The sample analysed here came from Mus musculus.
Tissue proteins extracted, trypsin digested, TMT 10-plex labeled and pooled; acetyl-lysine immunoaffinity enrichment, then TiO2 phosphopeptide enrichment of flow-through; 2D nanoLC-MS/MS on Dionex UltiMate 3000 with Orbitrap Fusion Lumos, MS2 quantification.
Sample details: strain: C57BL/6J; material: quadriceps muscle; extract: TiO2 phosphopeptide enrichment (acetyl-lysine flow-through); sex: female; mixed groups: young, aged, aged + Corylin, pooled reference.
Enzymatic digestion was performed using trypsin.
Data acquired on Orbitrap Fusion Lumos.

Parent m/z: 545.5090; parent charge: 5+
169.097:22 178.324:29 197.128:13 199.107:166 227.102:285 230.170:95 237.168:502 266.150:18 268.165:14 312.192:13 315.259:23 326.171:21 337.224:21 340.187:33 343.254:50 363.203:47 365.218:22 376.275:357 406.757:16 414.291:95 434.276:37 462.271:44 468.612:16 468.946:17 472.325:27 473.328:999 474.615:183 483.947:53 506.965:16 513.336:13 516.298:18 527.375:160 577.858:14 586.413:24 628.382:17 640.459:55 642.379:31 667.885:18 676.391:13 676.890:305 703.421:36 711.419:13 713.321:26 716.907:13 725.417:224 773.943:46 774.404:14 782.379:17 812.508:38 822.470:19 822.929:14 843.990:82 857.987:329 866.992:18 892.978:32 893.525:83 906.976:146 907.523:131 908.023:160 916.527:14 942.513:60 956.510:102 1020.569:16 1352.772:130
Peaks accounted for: 376.275 = y1 +K(+229.16); 473.328 = y2 +P; 237.168 = y2++; 586.413 = y3 +I; 812.508 = y5 +PE; 406.757 = y5++; 343.254 = b1 +(+229.16)-I; 414.291 = b2 +A; 527.375 = b3 +I; 640.459 = b4 +I; 513.336 = b7++ +TQR; 577.858 = b8++ +E; 642.379 = b9++ +E; 774.404 = b11++ +S(+79.97)P; 822.929 = b12++ +P; 906.976 = b14++ +PA; 956.510 = b15++ +V; 628.382 = y10-H2O++; 1352.772 = b10-H3PO4; 676.890 = b10-H3PO4++; 725.417 = b11-H3PO4++; 773.943 = b12-H3PO4++; 822.470 = b13-H3PO4++; 857.987 = b14-H3PO4++; 907.523 = b15-H3PO4++; 1020.569 = b17-H3PO4++; 315.259 = a1; 169.097 = PA internal; 197.128 = VP internal; 199.107 = PE-CO internal; 227.102 = PE internal; 266.150 = PPA internal; 268.165 = PAV internal; 326.171 = VPE internal; 340.187 = PEI internal; 363.203 = PPPA internal; 365.218 = PPAV internal; 462.271 = PPPAV internal; 230.170 = whole tag; 908.023 = b15-H3PO4++ 13C
Sequences that fit:
1. (+229.16)-IAIITQREES(+79.97)PPPAVPEIPK(+229.16) | 0.99
Monoisotopic mass: 2722.5076 Da
Precursor error: +0.4 ppm
From protein: Titin (Ttn, A2ASS6)
Protein positions: 10272-10291
Measured neutral mass: 2722.509 Da